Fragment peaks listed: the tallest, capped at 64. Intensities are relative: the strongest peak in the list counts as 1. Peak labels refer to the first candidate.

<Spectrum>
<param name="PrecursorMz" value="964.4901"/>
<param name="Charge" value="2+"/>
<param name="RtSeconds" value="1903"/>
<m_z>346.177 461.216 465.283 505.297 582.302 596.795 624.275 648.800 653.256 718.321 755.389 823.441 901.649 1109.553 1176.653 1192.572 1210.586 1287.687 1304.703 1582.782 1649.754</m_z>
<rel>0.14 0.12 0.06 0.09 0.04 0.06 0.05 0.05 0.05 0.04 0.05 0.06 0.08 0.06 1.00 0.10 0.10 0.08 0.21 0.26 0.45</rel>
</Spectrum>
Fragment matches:
m/z 505.297: y(5)
m/z 1176.653: y(12)
m/z 1304.703: y(13)
m/z 1582.782: y(15)
m/z 346.177: b(3)
m/z 624.275: b(5)
m/z 1287.687: y(13)-NH3
Peptide call: M[Oxidation]VVDYQPSSSSLITIGSK
Conf.: tentative, 60%
Observed mass: 1926.966 Da

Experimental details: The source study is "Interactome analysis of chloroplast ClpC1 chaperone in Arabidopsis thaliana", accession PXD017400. In terms of species, the sample is from Arabidopsis thaliana. Strep-Tactin XT affinity purification, SDS-PAGE, 6 gel slices per lane, in-gel trypsin digestion, nanoLC C18 100 min gradient, Q Exactive data-dependent MS/MS. Sample conditions: material: rosette leaf, StrepTactin affinity eluate. Digested with trypsin. The instrument used was Q Exactive.